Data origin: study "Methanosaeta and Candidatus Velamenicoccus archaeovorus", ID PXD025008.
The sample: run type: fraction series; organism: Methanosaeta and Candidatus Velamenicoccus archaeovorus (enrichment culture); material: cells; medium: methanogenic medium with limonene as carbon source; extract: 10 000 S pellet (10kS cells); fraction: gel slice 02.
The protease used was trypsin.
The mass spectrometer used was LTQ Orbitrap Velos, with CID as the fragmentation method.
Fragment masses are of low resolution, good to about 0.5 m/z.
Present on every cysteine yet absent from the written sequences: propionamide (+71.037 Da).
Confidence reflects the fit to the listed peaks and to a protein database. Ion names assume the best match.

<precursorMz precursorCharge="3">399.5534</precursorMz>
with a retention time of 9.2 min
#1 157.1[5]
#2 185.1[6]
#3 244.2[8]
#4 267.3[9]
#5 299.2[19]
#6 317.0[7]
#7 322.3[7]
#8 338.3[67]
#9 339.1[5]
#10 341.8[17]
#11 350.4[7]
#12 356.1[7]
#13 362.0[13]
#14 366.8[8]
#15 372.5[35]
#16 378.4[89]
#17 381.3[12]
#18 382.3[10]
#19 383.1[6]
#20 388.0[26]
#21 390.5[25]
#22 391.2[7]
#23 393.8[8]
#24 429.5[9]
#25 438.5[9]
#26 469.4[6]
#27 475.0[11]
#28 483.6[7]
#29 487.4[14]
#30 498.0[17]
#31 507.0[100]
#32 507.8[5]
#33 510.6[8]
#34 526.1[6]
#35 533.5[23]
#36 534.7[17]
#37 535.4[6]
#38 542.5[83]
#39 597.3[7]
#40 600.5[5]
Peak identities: 507.0 y8++, 542.5 y9++, 338.3 y8+++, 372.5 y3+, 533.5 y9-H2O++, 299.2 b5++, 498.0 y8-H2O++, 487.4 y4+, 438.5 y7++, 429.5 y7-H2O++, 393.8 p-H2O+++, 322.3 b3+, 597.3 b5+, 185.1 b2+, 526.1 b9++, 469.4 y4-H2O+, 600.5 y5+
Hits:
1) LAHQM[+15.9949]LDKPK | confident
Calculated monoisotopic mass: 1195.6383 Da; Share of listed intensity explained: 57%